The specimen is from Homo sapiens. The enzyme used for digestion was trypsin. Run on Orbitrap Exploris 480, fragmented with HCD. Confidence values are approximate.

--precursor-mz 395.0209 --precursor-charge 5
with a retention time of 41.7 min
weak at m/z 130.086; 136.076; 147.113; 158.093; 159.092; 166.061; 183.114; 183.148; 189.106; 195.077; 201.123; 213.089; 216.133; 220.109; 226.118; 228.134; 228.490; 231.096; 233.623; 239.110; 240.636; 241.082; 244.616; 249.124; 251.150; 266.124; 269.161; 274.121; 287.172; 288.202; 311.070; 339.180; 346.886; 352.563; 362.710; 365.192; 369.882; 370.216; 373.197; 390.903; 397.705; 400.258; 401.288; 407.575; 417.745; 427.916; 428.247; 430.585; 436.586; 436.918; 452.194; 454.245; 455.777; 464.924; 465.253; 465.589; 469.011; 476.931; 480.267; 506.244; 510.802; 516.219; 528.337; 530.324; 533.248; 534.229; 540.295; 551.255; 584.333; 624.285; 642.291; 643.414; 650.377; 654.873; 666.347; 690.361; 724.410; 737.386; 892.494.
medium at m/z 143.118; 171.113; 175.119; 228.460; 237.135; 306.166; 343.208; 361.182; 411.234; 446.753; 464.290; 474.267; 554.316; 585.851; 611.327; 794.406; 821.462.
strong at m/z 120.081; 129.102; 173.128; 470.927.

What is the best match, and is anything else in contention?
VHQEGLSLSKAPIHLGER
ID confidence: 99%
Next best: none in contention

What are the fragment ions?
158.093 is y_1-NH3; 175.119 is y_1; 237.135 is b_2; 239.110 is b_4-NH3++; 269.161 is internal-SKA-H2O; 287.172 is internal-SKA; 306.166 is y_5++; 361.182 is y_3; 362.710 is y_6++; 365.192 is b_3; 369.882 is y_10+++; 400.258 is internal-LSKA; 407.575 is y_11+++; 411.234 is y_7++; 436.586 is y_12+++; 436.918 is y_12+++ isotope; 446.753 is y_8++; 474.267 is y_4; 510.802 is y_9++; 533.248 is b_5-H2O; 534.229 is b_5-NH3; 540.295 is b_10++; 551.255 is b_5; 554.316 is y_10++; 611.327 is y_5; 724.410 is y_6; 821.462 is y_7; 892.494 is y_8

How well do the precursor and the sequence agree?
Error in ppm: -0.8 (calculated m/z 395.0212).